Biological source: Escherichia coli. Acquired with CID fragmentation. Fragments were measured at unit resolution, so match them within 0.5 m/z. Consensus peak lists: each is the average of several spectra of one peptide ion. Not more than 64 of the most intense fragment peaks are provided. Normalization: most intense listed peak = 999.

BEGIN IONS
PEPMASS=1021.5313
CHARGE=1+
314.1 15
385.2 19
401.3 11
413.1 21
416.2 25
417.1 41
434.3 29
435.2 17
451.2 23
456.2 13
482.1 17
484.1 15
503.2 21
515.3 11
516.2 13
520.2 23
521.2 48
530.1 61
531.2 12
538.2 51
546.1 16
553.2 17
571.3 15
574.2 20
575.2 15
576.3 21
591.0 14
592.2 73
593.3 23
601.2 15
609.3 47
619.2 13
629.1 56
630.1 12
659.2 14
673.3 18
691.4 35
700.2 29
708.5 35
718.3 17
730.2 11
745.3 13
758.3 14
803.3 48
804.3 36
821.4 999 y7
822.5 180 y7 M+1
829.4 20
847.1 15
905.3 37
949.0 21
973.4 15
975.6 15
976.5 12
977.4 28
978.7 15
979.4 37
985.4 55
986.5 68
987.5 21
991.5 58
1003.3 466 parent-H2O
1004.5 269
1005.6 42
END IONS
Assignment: AEIVASFER
Confidence: almost certain, 99%
Modified residues: none | Molecular formula: C45H72N12O15 | Backbone bonds with an ion: 1 of 8 | Protein's organism: Escherichia coli